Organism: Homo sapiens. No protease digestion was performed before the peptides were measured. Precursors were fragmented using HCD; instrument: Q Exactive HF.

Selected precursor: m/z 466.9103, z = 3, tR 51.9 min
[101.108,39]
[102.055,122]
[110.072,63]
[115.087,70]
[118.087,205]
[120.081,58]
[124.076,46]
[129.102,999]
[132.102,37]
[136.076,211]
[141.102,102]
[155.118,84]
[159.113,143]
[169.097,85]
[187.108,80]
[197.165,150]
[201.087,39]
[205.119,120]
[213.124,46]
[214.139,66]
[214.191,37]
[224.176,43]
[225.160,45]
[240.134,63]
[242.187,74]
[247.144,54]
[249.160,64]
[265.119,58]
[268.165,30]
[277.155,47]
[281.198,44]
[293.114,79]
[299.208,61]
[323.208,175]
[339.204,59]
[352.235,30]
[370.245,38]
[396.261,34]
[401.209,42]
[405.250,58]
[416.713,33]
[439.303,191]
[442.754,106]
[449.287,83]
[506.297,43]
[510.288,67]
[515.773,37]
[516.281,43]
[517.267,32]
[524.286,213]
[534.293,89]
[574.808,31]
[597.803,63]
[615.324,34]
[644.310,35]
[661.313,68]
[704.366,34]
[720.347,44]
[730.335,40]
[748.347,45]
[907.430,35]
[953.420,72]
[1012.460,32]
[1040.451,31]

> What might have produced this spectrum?
KIYEPPRYM[+15.9949]SV (prob. 0.99)

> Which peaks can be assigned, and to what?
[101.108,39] [a1]
[102.055,122] [imm. E]
[110.072,63] [unassigned]
[115.087,70] [unassigned]
[118.087,205] [y1]
[120.081,58] [unassigned]
[124.076,46] [unassigned]
[129.102,999] [unassigned]
[132.102,37] [unassigned]
[136.076,211] [imm. Y]
[141.102,102] [unassigned]
[155.118,84] [unassigned]
[159.113,143] [unassigned]
[169.097,85] [unassigned]
[187.108,80] [y2-H2O]
[197.165,150] [unassigned]
[201.087,39] [unassigned]
[205.119,120] [y2]
[213.124,46] [unassigned]
[214.139,66] [unassigned]
[214.191,37] [a2]
[224.176,43] [b2-H2O]
[225.160,45] [b2-NH3]
[240.134,63] [unassigned]
[242.187,74] [b2]
[247.144,54] [unassigned]
[249.160,64] [unassigned]
[265.119,58] [unassigned]
[268.165,30] [unassigned]
[277.155,47] [unassigned]
[281.198,44] [unassigned]
[293.114,79] [unassigned]
[299.208,61] [unassigned]
[323.208,175] [unassigned]
[339.204,59] [unassigned]
[352.235,30] [unassigned]
[370.245,38] [unassigned]
[396.261,34] [unassigned]
[401.209,42] [unassigned]
[405.250,58] [b3]
[416.713,33] [unassigned]
[439.303,191] [unassigned]
[442.754,106] [b7++]
[449.287,83] [unassigned]
[506.297,43] [a4]
[510.288,67] [unassigned]
[515.773,37] [b8-NH3++]
[516.281,43] [b4-H2O]
[517.267,32] [b4-NH3]
[524.286,213] [b8++]
[534.293,89] [b4]
[574.808,31] [unassigned]
[597.803,63] [b9++]
[615.324,34] [unassigned]
[644.310,35] [unassigned]
[661.313,68] [internal PPRYM[+15.9949]]
[704.366,34] [unassigned]
[720.347,44] [unassigned]
[730.335,40] [unassigned]
[748.347,45] [internal PPRYM[+15.9949]S]
[907.430,35] [unassigned]
[953.420,72] [unassigned]
[1012.460,32] [unassigned]
[1040.451,31] [unassigned]